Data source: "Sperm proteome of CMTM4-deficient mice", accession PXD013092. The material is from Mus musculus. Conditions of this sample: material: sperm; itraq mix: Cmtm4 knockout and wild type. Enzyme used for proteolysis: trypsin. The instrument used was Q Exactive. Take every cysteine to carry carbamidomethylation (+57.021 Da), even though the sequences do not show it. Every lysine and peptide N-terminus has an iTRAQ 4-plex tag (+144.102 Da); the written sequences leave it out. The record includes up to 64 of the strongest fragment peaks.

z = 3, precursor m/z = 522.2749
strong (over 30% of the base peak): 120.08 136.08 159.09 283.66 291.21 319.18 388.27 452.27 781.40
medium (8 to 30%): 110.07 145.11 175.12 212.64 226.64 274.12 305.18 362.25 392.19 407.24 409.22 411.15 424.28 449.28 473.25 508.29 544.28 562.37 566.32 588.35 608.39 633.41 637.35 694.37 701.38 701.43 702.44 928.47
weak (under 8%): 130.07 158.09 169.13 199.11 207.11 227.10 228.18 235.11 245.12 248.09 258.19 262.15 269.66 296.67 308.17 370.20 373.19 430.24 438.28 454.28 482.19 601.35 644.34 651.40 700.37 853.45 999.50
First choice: LGHNAFSWVFSR 0.99
Modified residues: only the fixed ones; Calculated monoisotopic mass: 1563.8068 Da; Precursor mass error: -2.5 ppm; Cleavages seen: 10 of 11; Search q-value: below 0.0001; Protein match: B box and SPRY domain-containing protein (Bspry, Q80YW5); Protein positions: 366-377; Precursor neutral mass: 1563.803 Da; Stretches of unproven order: G2-H3
Peak labels: 110.07 imm. H; 120.08 imm. F; 145.11 tag ion; 158.09 y1-NH3; 159.09 imm. W; 175.12 y1; 207.11 internal FS-CO; 226.64 b3^2; 235.11 internal FS; 245.12 y2-NH3; 258.19 b1; 262.15 y2; 274.12 internal SW; 283.66 b4^2; 319.18 b5^2; 373.19 internal SWV; 392.19 y3-NH3; 409.22 y3; 424.28 a3; 452.27 b3; 508.29 y4; 566.32 b4; 637.35 b5; 694.37 y5; 781.40 y6; 853.45 b7-H2O; 928.47 y7; 999.50 y8